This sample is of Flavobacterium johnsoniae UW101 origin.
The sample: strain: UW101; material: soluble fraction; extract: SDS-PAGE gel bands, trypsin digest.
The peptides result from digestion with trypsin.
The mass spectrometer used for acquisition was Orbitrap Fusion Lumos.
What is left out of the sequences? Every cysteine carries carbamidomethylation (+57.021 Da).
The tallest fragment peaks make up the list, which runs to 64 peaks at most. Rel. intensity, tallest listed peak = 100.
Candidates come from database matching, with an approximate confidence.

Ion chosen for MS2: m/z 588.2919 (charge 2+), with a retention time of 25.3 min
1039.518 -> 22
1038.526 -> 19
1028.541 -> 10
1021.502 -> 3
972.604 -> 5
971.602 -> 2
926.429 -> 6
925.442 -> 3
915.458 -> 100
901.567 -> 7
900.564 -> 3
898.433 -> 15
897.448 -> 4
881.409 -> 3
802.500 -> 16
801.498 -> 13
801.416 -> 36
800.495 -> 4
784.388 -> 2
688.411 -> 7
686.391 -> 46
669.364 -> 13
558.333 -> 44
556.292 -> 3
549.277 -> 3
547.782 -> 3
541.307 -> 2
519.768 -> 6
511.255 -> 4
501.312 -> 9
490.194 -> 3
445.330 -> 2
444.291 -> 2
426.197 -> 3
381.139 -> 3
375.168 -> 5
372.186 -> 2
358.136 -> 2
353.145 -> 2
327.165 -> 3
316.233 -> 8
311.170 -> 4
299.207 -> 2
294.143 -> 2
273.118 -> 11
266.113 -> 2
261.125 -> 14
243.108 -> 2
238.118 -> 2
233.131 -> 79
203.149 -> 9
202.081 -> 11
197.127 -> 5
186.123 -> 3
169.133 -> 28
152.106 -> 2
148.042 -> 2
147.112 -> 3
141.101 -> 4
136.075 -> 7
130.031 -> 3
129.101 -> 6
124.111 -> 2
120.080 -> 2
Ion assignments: 203.149 y1, 316.233 y2, 444.291 y3, 501.312 y4, 558.333 y5, 686.391 y6, 801.416 y7, 915.458 y8, 1028.541 y9, 261.125 b2, 375.168 b3, 490.194 b4, 186.123 y1-17, 299.207 y2-17, 541.307 y5-17, 669.364 y6-17, 784.388 y7-17, 897.448 y8-18, 898.433 y8-17, 197.127 b2-64, 311.170 b3-64, 426.197 b4-64, 233.131 a2, 556.292 parent-64(2+), 243.108 int QGG, 358.136 int NDQ
Suggested sequence: M(ox)INDQGGQIR(me2)
Reliability: probable, 90%
Mods: oxidation on M1 and dimethylation on R10; Formula: C47H82N16O17S; Calculated mass: 1174.5765 Da; Precursor error: -6.1 ppm; Matched intensity: 65%; Protein's organism: Flavobacterium johnsoniae; Stretches of unproven order: none